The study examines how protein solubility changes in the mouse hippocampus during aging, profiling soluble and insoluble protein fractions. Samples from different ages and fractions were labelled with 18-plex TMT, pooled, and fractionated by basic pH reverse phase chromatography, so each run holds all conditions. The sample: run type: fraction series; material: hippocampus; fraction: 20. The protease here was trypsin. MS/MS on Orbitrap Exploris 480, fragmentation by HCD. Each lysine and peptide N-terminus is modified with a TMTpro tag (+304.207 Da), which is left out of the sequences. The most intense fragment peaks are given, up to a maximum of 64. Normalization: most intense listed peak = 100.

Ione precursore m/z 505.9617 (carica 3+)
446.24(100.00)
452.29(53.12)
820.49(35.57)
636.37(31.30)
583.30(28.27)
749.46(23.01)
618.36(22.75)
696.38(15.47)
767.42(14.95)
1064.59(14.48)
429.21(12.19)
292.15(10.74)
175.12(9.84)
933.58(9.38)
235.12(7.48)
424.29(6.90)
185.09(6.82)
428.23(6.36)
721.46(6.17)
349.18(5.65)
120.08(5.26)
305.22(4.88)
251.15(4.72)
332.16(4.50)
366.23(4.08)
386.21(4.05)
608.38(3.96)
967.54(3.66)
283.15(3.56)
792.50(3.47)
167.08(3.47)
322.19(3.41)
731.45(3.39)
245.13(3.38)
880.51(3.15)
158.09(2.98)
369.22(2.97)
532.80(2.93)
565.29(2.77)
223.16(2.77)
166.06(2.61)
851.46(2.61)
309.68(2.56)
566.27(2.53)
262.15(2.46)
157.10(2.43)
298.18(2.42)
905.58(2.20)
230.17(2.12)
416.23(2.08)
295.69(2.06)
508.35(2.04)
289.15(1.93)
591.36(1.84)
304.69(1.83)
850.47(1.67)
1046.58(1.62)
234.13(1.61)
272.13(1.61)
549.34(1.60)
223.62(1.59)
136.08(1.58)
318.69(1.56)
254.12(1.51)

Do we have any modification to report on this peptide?
No, nothing to report.

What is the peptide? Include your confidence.
1. FPSLALHPSSR (99%)

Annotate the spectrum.
446.24 y4+, 452.29 b1+, 820.49 b5+, 636.37 b3+, 583.30 y5+, 749.46 b4+, 618.36 b3-H2O+, 696.38 y6+, 767.42 y7+, 1064.59 y10+, 429.21 y4-NH3+, 292.15 y5++, 175.12 y1+, 933.58 b6+, 235.12 internal HP, 424.29 a1+, 185.09 internal PS, 428.23 y4-H2O+, 721.46 a4+, 349.18 y3+, 120.08 imm F, 305.22 cleaved tag, 251.15 internal LH, 332.16 y3-NH3+, 608.38 a3+, 967.54 y9+, 283.15 y5-H2O++, 792.50 a5+, 167.08 internal PS-H2O, 322.19 internal ALH, 731.45 b4-H2O+, 245.13 y2-NH3+, 880.51 y8+, 158.09 y1-NH3+, 369.22 internal PSLA, 532.80 y10++, 565.29 y5-H2O+, 223.16 internal LH-CO, 566.27 y5-NH3+, 262.15 y2+, 157.10 internal PS-CO, 298.18 internal PSL, 905.58 a6+, 1046.58 y10-H2O+, 272.13 internal PSS, 549.34 b2+, 223.62 y4++, 254.12 internal PSS-H2O

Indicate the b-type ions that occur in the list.
b1, b2, b3, b4, b5 and b6.

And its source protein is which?
Phosphatidylinositol 4,5-bisphosphate 5-phosphatase A (Inpp5j, P59644), residues 891 to 901.

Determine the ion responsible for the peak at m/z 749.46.
The peak at m/z 749.46 comes from b4+, that is, the first 4 residues (FPSL), charge 1+.